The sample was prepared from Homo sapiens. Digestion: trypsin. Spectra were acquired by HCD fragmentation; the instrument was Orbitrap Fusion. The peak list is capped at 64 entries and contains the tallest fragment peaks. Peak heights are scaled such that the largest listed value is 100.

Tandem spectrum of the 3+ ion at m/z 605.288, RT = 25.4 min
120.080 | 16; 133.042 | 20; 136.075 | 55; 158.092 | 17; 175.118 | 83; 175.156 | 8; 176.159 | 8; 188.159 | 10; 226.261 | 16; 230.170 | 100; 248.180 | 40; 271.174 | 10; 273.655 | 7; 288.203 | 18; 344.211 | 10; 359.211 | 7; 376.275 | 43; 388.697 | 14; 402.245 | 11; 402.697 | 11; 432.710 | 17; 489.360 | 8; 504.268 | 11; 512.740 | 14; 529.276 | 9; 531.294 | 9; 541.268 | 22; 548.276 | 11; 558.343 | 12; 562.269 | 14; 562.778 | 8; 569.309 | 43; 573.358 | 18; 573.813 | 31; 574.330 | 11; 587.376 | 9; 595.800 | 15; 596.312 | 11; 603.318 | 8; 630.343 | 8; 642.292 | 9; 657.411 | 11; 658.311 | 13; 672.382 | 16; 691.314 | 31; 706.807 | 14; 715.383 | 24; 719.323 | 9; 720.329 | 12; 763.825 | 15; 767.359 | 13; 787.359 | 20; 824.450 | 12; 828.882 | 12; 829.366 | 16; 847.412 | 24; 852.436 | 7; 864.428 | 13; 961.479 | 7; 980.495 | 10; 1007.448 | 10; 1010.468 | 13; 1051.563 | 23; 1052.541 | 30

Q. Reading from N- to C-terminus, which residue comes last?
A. That is arginine (R).

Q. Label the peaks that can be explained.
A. 175.118: y1; 288.203: y2; 402.245: y3; 531.294: y4; 691.314: y5; 847.412: y7; 1010.468: y8; 273.655: b2++; 402.697: b4++; 512.740: b6++; 562.269: b7++; 642.292: b8++; 706.807: b9++; 763.825: b10++; 158.092: y1-NH3; 271.174: y2-NH3; 529.276: b2-NH3; 658.311: b3-NH3; 787.359: b4-NH3; 1007.448: b6-NH3; 133.042: imm(C(cam)); 136.075: imm(Y); 230.170: whole tag

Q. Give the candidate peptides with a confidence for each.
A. [TMT6plex]-C[Carbamidomethyl]REEYGVC[Carbamidomethyl]ENLR (confidence 99%)

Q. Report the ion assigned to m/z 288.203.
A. Assignment for m/z 288.203: y2, i.e. the last 2 residues (LR), charge 1+.